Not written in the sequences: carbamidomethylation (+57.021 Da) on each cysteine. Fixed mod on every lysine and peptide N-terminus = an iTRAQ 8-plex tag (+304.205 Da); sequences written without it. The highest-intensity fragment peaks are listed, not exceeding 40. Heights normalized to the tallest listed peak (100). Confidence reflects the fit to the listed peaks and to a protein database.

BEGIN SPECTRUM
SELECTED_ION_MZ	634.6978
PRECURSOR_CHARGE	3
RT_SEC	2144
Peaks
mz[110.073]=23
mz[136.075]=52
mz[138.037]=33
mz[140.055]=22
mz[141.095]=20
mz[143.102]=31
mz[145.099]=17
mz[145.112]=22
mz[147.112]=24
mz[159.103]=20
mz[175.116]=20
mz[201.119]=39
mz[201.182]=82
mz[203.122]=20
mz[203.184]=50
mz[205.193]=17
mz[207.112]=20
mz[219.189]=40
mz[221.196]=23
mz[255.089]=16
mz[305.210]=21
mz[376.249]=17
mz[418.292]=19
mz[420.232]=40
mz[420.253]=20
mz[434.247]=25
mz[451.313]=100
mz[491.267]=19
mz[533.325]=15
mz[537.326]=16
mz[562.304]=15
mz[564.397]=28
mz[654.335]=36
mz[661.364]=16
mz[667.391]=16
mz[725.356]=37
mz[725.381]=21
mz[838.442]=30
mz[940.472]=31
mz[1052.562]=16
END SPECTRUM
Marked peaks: 451.313 y1; 420.232 b1; 491.267 b2; 654.335 b3; 725.381 b4; 838.442 b5; 1052.562 b7; 136.075 imm Y; 305.210 cleaved tag
Top candidate: DAYAIVDAISQK, 90%
PTMs: only the fixed ones
Mass error: -0.2 ppm
Intensity explained: 30%
Backbone bonds with an ion: 7 of 11
Order taken from the database: V6-D7, A8-Q11

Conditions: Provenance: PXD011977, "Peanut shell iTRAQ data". Sample from Arachis hypogaea. Conditions of this sample: run type: fraction series; material: shell; extract: high-pH reversed-phase peptide fraction; itraq channels: mixed treatment conditions. The sample was digested using trypsin. MS/MS acquired on TripleTOF 5600.